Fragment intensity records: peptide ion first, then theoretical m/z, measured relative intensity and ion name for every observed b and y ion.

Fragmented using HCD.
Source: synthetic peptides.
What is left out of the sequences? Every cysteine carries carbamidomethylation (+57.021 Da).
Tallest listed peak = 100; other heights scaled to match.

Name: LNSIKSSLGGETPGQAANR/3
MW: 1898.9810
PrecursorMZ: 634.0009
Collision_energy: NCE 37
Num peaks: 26
175.119 10 y1
228.134 11 b2
289.162 3 y2
315.166 13 b3
357.188 27 y7^2+
360.199 10 y3
407.712 2 y8^2+
428.250 2 b4
431.236 21 y4
559.295 15 y5
616.316 47 y6
643.377 2 b6
713.369 100 y7
730.409 4 b7
736.876 1 y15^2+
814.417 8 y8
843.493 2 b8
900.515 1 b9
943.459 1 y9
957.536 3 b10
1000.481 2 y10
1057.502 4 y11
1086.579 3 b11
1170.586 1 y12
1187.627 1 b12
1344.650 2 y14

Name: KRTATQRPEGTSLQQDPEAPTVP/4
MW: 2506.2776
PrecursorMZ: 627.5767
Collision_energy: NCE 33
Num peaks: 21
116.071 100 y1
153.101 1 b4^3+
215.139 7 y2
413.239 4 y4
518.950 4 b14^3+
534.799 5 b9^2+
561.636 3 b15^3+
563.310 2 b10^2+
599.978 6 b16^3+
613.319 1 y6
613.834 3 b11^2+
632.329 5 b17^3+
657.350 20 b12^2+
675.343 4 b18^3+
699.022 2 b19^3+
713.892 39 b13^2+
777.921 34 b14^2+
841.950 18 b15^2+
899.464 94 b16^2+
1012.511 19 b18^2+
1048.030 27 b19^2+

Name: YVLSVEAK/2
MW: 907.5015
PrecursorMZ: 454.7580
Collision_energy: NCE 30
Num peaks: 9
147.113 9 y1
218.150 18 y2
263.139 26 b2
347.193 10 y3
376.223 1 b3
446.261 8 y4
533.293 28 y5
646.377 100 y6
745.445 17 y7